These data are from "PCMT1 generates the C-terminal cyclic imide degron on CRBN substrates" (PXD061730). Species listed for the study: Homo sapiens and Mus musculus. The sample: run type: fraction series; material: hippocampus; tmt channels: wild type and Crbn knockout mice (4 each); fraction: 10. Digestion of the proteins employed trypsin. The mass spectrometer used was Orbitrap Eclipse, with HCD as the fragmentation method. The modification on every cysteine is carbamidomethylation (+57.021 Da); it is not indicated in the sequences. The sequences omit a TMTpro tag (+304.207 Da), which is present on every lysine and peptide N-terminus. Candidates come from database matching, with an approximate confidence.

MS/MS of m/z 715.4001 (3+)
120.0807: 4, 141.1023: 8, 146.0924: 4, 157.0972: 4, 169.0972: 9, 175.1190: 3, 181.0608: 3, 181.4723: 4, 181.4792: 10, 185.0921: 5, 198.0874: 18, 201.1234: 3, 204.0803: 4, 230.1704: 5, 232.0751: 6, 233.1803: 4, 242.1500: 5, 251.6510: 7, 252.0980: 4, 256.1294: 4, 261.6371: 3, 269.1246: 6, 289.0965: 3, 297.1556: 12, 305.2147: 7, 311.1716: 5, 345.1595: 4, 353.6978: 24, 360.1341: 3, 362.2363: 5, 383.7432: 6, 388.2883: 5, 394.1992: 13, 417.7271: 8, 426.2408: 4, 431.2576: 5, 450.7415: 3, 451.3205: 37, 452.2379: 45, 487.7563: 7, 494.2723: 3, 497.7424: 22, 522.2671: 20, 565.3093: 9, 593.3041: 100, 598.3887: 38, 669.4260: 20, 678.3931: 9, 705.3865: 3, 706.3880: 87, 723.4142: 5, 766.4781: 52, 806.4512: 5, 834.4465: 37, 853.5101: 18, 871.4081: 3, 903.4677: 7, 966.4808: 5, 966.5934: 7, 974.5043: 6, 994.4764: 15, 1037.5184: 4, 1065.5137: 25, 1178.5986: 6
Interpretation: GCALQCAILSPAFK (high)
Modified residues: only the fixed ones | Theoretical neutral mass: 2143.1779 Da | Error: +0.3 ppm | Share of listed intensity explained: 70% | Bonds covered: 13 of 13 | Precursor neutral mass: 2143.178 Da
Ions assigned: immonium F at 120.0807, internal-PA-CO at 141.1023, internal-SP-CO at 157.0972, internal-PA at 169.0972, internal-SP at 185.0921, internal-LS at 201.1234, internal-CA-CO at 204.0803, internal-CA at 232.0751, internal-LQ at 242.1500, internal-SPA at 256.1294, internal-QC at 289.0965, intact tag at 305.2147, internal-CAL at 345.1595, internal-QCA at 360.1341, b1 at 362.2363, y4 2+ at 383.7432, y1 at 451.3205, a2 at 494.2723, b2 at 522.2671, a3 at 565.3093, b3 at 593.3041, y2 at 598.3887, y3 at 669.4260, a4 at 678.3931, b4 at 706.3880, y4 at 766.4781, a5 at 806.4512, b5 at 834.4465, y5 at 853.5101, a6 at 966.4808, y6 at 966.5934, b6 at 994.4764, a7 at 1037.5184, b7 at 1065.5137, b8 at 1178.5986